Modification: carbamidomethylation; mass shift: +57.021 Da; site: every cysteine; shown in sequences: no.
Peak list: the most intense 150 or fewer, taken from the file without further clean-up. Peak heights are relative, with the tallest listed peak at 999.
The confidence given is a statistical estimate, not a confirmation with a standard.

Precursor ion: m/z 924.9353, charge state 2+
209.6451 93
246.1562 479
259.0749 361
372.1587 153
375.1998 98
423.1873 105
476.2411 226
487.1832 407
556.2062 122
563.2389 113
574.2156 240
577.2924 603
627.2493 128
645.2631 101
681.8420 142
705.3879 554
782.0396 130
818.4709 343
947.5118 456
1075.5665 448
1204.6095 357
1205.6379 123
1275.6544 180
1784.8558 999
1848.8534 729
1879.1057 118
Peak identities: 246.1562 = y2 | 259.0749 = b2 | 372.1587 = b3 | 375.1998 = y3 | 423.1873 = b4-CH4SO | 476.2411 = y4 | 487.1832 = b4 | 556.2062 = b5-H2O | 574.2156 = b5 | 577.2924 = y5 | 627.2493 = b6-H2O | 645.2631 = b6 | 681.8420 = y12 2+ | 705.3879 = y6 | 818.4709 = y7 | 947.5118 = y8 | 1075.5665 = y9 | 1204.6095 = y10 | 1275.6544 = y11 | 1848.8534 = prec
First choice: [-17.0265]-QM[+15.9949]LDSAEQEIKTTEAR
Match confidence: firm, 99%
PTMs: cyclisation to pyroglutamate on the N-terminus and oxidation on M2
Error: -0.6 ppm
Matched intensity: 80%
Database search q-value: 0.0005
Protein match: DNA-directed RNA polymerase subunit beta' (rpoC2, B1XHW1)
Order taken from the database: Q1-M2, A15-R16

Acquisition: The study's record names Synechococcus sp. and Picosynechococcus sp. PCC 7002. Sample conditions: strain: PCC 7002; material: cells; medium: A+ medium, 37 °C, continuous light; treatment: biotin-phenol 2.5 mM 30 min then H2O2 10 mM 1 min (APEX2 labelling); extract: streptavidin enrichment of biotinylated proteins, on-bead trypsin digest. For digestion, trypsin was used. The instrument was Q Exactive HF-X. These are deconvoluted peaks, so an ion of higher charge, the precursor included, can appear at its 1+ m/z.